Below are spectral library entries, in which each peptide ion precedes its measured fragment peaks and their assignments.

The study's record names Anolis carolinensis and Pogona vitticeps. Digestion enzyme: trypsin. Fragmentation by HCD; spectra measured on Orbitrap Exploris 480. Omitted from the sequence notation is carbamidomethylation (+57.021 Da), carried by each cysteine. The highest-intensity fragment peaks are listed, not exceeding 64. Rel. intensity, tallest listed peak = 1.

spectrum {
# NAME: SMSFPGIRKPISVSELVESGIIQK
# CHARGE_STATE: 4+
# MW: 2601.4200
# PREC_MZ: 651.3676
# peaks
120.081   0.110 <imm. F>, 129.103   0.099 <y1-H2O>, 130.087   0.090 <y1-NH3>, 143.082   0.856, 147.113   0.154 <y1>,
185.166   0.090, 191.086   0.683 <a2>, 201.124   0.062 <internal IS>, 207.114   0.262 <internal SF-CO>, 219.081   0.321 <b2>,
226.106   0.129, 229.120   0.081 <internal VE>, 235.108   0.058 <internal SF>, 240.135   0.063, 242.150   0.126 <internal IQ>,
257.161   0.140 <y2-H2O>, 258.145   0.320 <y2-NH3>, 275.173   0.292 <y2>, 288.102   0.236 <b3-H2O>, 306.112   0.311 <b3>,
330.164   0.077 <internal SEL>, 341.182   0.126, 369.178   0.066, 371.233   0.076 <y3-NH3>, 387.188   0.083 <internal ESGI>,
388.257   0.381 <y3>, 407.176   0.072, 435.173   0.181 <b4-H2O>, 474.806   0.082, 482.260   0.083,
501.342   0.092 <y4>, 558.365   0.329 <y5>, 573.838   0.057, 574.340   0.064, 582.842   0.297,
630.372   0.092, 639.386   0.276, 645.394   0.604 <y6>, 656.378   0.087, 688.914   0.102,
699.893   0.155, 712.915   0.063, 742.435   0.079 <y14-H2O++>, 756.431   0.352 <y7-H2O>, 757.423   0.125 <y7-NH3>,
774.436   1.000 <y7>, 795.444   0.058 <y22+++>, 799.934   0.108 <b15-H2O++>, 806.475   0.061, 808.926   0.390 <b15++>,
851.475   0.155, 856.466   0.080 <y8-NH3>, 865.473   0.328 <b16++>, 873.503   0.294 <y8>, 915.003   0.067 <b17++>,
915.504   0.088 <b17++ isotope>, 948.602   0.059, 1004.515   0.067 <b9>, 1075.625   0.058 <y20++>, 1076.136   0.128,
1164.681   0.302, 1277.752   0.289, 1377.827   0.072, 1511.850   0.063
}
Assignment confidence: almost certain

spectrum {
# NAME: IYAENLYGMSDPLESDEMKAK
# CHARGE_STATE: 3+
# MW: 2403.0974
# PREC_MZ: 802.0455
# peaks
110.072   0.434, 120.081   0.211, 127.087   0.326, 129.103   1.000 <y1-H2O>, 129.932   0.105,
130.087   0.134 <y1-NH3>, 136.076   0.892 <imm. Y>, 147.114   0.263 <y1>, 157.134   0.157, 175.120   0.135,
203.122   0.187, 218.151   0.184 <y2>, 226.105   0.268, 228.134   0.133, 232.441   0.123,
249.161   0.644 <a2>, 277.156   0.344 <b2>, 315.131   0.293 <internal AEN>, 348.195   0.175 <b3>, 405.783   0.130,
531.326   0.128, 537.706   0.133, 566.994   0.134, 574.291   0.239 <y10++>, 579.253   0.117,
641.403   0.133, 699.579   0.117, 725.421   0.127, 747.837   0.145, 774.707   0.212,
779.920   0.200, 780.702   0.206, 780.979   0.217, 783.274   0.176, 792.078   0.143,
792.253   0.284, 793.426   0.188, 795.433   0.172, 796.730   0.184, 798.184   0.273,
798.359   0.161, 799.142   0.263, 799.434   0.278, 805.388   0.190, 808.378   0.275 <y7>,
809.422   0.184, 850.895   0.194 <y15++>, 851.384   0.245, 859.448   0.158, 867.435   0.139 <b7>,
892.487   0.215, 898.422   0.207 <y16-H2O++>, 907.435   0.204 <y16++>, 907.959   0.196, 937.429   0.308 <y8>,
951.944   0.187, 980.536   0.217, 981.254   0.216, 1147.558   0.659 <y10>, 1148.589   0.279,
1349.618   0.222 <y12>, 1537.702   0.198 <y14>
}
Assignment confidence: almost certain

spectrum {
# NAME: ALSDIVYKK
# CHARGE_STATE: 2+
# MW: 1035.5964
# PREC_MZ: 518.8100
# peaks
120.082   0.139, 127.088   0.069, 129.103   0.508 <y1-H2O>, 143.082   0.045, 143.119   0.094,
147.113   0.089 <y1>, 155.082   0.057, 157.134   1.000 <a2>, 159.114   0.156, 171.078   0.048,
171.113   0.046, 173.129   0.152, 183.150   0.048, 185.129   0.389 <b2>, 187.108   0.145,
201.124   0.092, 226.099   0.075, 226.156   0.396, 242.150   0.059, 246.157   0.059,
272.162   0.206 <b3>, 275.210   0.133 <y2>, 292.168   0.170, 316.151   0.132 <internal LSD>, 318.693   0.046,
383.215   0.093, 387.187   0.046 <b4>, 415.219   0.107 <internal SDIV>, 426.748   0.090 <y7++>, 431.268   0.070,
438.275   0.177 <y3>, 442.267   0.068, 477.250   0.071, 483.288   0.047 <y8++>, 491.249   0.091 <internal DIVY>,
496.301   0.093, 505.763   0.254, 509.807   0.048 <parent-H2O++>, 537.343   0.108 <y4>, 539.323   0.061,
543.839   0.496, 574.620   0.069, 578.293   0.055, 593.372   0.127, 610.971   0.140,
611.294   0.065, 616.973   0.105, 617.301   0.119, 628.891   0.178, 636.374   0.341,
650.417   0.110 <y5>, 655.835   0.078, 656.336   0.082, 667.401   0.070, 685.434   0.090,
728.955   0.163, 732.356   0.080, 765.450   0.107 <y6>, 778.427   0.048, 795.465   0.068,
852.488   0.836 <y7>, 861.521   0.379, 965.554   0.047, 989.594   0.043
}
Assignment confidence: almost certain